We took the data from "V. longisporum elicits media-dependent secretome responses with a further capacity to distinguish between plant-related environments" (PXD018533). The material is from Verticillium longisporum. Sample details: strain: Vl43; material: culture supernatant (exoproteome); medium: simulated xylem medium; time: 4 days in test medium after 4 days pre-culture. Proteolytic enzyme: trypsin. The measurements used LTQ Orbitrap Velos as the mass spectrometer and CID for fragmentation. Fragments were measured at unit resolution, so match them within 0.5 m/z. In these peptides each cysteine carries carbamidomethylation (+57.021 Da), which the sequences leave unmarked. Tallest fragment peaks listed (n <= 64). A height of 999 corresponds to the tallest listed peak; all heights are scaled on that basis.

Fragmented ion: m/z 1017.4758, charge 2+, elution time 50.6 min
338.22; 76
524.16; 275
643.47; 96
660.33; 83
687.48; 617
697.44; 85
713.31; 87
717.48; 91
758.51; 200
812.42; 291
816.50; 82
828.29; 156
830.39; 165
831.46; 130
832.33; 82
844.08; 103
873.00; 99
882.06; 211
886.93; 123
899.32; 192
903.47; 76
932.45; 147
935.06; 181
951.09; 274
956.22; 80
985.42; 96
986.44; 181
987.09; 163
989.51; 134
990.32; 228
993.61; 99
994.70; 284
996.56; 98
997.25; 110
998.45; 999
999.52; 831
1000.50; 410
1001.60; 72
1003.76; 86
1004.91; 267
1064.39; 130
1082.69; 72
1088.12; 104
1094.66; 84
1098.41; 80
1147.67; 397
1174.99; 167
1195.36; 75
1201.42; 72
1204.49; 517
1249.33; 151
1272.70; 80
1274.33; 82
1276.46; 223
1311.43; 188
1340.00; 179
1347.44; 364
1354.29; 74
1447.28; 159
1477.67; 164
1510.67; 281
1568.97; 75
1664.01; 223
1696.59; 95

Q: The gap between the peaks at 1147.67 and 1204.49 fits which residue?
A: The gap equals 56.82 and corresponds to glycine (G), which has a residue mass of 57.02.

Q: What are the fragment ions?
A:
338.22	y2 +YR
524.16	y3 +W
687.48	y4 +Y
758.51	y5 +A
1147.67	y8 +EPY
1204.49	y9 +G
1477.67	y11 +CL
882.06	y14++ +VGE
932.45	y15++ +T
717.48	b7
830.39	b8 +L
1276.46	b12
1347.44	b13 +A
1510.67	b14 +Y
1696.59	b15 +W
903.47	y6-H2O
812.42	b8-H2O
998.45	b10-H2O

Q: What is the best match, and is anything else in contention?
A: AVTVGECLGEPYAYWYR (confident, 99%)

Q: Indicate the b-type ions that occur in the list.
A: b7, b8, b12, b13, b14 and b15.